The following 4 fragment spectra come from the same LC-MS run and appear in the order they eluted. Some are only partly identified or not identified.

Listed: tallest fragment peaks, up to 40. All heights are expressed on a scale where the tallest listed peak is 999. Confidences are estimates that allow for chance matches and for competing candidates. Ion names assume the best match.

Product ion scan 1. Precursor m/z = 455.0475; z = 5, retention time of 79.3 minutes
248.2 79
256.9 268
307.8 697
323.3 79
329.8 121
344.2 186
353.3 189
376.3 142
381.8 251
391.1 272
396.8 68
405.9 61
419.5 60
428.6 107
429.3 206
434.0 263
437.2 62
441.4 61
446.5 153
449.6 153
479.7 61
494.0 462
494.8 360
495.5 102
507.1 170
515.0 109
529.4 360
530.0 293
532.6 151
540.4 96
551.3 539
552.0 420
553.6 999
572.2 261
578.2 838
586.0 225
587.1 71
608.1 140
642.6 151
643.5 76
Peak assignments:
y3++: 307.8
b1: 344.2
y1: 376.3
b9+++: 391.1
b5++: 396.8
y8+++: 405.9
y5++ or y9+++: 429.3
b2: 441.4
b7++ or y11+++: 494.0
b8++: 529.4
y12+++: 532.6
b3: 540.4
y7++: 551.3
b13+++: 553.6
y13+++: 578.2
b9++: 586.0
y8++: 608.1
b10++: 642.6
Rank 1: (tmt)-NPVHN(deam)GHALLMQDTHK(tmt) (highly likely)
Theoretical neutral mass: 2270.1996 Da
Intensity explained: 60%
Neutral mass: 2270.201 Da

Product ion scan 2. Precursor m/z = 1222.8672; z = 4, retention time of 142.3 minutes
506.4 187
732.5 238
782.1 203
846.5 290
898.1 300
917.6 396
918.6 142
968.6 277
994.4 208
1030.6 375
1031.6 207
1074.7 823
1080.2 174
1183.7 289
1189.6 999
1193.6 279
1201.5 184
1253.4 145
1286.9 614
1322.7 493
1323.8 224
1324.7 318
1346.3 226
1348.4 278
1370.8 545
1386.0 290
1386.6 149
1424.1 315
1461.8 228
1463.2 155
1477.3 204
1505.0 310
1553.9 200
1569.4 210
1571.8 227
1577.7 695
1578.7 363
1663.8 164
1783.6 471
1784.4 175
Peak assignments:
b2: 506.4
b4: 732.5
y9++: 782.1
b5: 846.5
y16+++: 898.1
b6: 917.6
b6 isotope: 918.6
y12++: 968.6
y18+++: 994.4
b7: 1030.6
b7 isotope: 1031.6
y14++: 1074.7
y20+++: 1080.2
y23+++: 1189.6
b8: 1193.6
y15++: 1253.4
y25+++: 1286.9
b9: 1322.7
b9 isotope: 1323.8
y26+++: 1324.7
y16++: 1346.3
y27+++: 1348.4
b18++: 1370.8
y28+++: 1386.0
y29+++: 1424.1
b30+++ or y30+++: 1461.8
y23++: 1783.6
Rank 1: (tmt)-FEIINAIYEPTEEEC(cam)EWK(tmt)PDEEDEISEELK(tmt)EK(tmt) with an M+1 precursor (almost certain)
Theoretical neutral mass: 4886.4395 Da
Intensity explained: 74%
Neutral mass: 4887.440 Da (M+1 peak)

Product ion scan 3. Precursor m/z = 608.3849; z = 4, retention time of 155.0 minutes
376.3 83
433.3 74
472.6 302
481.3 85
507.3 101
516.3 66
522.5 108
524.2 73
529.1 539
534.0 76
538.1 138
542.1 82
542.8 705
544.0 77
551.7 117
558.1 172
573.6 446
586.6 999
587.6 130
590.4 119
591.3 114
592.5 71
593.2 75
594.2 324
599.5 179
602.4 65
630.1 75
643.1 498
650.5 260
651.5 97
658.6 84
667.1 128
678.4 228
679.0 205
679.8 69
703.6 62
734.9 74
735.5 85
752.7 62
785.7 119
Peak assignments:
y1: 376.3
y6++: 522.5
y7++: 558.1
b9++: 573.6
y8++: 586.6
y14+++: 594.2
b10++: 630.1
y9++: 643.1
b4: 650.5
b4 isotope: 651.5
b11++: 658.6
y10++: 678.4
y11++: 734.9
y12++: 785.7
Rank 1: (tmt)-LPPLPLTLALGAFLNHRK(tmt) with an M+1 precursor (almost certain)
Theoretical neutral mass: 2428.5088 Da
Intensity explained: 48%
Neutral mass: 2429.510 Da (M+1 peak)

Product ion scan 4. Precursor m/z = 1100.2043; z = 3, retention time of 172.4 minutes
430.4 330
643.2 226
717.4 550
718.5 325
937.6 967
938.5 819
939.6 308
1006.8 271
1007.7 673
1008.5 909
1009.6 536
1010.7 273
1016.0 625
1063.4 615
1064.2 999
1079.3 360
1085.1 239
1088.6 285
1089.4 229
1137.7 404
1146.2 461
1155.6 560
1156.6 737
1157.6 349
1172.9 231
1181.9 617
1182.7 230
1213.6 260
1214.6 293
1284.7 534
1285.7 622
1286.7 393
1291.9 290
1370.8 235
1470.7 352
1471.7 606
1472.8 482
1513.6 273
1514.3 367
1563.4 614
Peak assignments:
b2: 430.4
y6: 717.4
y6 isotope: 718.5
y8: 937.6
y18++: 1007.7
y9: 1008.5
y9 isotope: 1009.6
b17++: 1016.0
b19++: 1146.2
y10: 1155.6
b20-H2O++: 1172.9
b20++: 1181.9
b9: 1214.6
b10: 1285.7
b10 isotope: 1286.7
b22++: 1291.9
b11: 1471.7
b11 isotope: 1472.8
b26++: 1513.6
Rank 1: (tmt)-AEPPQ(deam)C(cam)TSLAWSADGQTLFAGYTDNLVR (about even); or (tmt)-AEPPQC(cam)TSLAWSADGQ(deam)TLFAGYTDNLVR (less likely); or (tmt)-AEPPQC(cam)TSLAWSADGQTLFAGYTDNLVR with an M+1 precursor (less likely)
Neutral mass: 3297.591 Da

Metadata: Species sampled: Homo sapiens. The protease used was trypsin. Acquisition: CID on Orbitrap Fusion Lumos. Fragment tolerance: 0.5 m/z.